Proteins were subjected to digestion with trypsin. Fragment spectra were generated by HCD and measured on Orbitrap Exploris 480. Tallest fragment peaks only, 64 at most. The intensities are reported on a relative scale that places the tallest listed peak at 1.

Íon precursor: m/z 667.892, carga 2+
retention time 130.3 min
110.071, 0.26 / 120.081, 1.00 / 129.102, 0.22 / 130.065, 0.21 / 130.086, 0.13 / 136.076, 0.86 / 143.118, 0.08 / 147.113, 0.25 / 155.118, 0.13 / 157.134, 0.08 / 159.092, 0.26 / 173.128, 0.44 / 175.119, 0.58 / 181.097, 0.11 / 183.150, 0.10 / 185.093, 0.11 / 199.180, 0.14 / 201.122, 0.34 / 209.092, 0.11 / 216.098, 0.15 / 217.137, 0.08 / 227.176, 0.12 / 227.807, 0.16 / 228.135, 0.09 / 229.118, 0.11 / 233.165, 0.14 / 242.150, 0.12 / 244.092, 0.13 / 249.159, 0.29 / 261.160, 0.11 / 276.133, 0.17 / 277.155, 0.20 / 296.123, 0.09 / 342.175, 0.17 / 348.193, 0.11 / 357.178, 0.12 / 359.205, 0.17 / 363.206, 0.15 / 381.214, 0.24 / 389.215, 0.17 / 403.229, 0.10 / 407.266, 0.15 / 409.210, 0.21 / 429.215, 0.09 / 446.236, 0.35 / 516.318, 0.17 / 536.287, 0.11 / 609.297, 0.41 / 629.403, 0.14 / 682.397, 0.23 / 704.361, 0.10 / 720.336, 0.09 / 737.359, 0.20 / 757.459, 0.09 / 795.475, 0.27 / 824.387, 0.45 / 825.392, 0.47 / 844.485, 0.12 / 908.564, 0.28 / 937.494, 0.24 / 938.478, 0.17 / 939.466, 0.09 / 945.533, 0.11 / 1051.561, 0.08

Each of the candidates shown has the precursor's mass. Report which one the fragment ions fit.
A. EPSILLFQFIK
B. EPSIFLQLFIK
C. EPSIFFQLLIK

Candidate A. The b and y ions that match come to 5 for A, 3 for B and 2 for C.

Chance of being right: 99%
Ions assigned:
120.081 imm(F)
129.102 y1-H2O+
130.086 y1-NH3+
147.113 y1+
209.092 b2-H2O+
296.123 b3-H2O+
407.266 y3+
409.210 b4-H2O+
536.287 internal LFQF
682.397 y5+
795.475 y6+
908.564 y7+
Looks chimeric with: YLALQDLMLLSQYSPSR, 3+, precursor 666.68. Ions: y1+ 175.119, b2+ 277.155, b3+ 348.193, y3+ 359.205, y4+ 446.236, y5+ 609.297, b6+ 704.361, y6+ 737.359, y7+ 824.387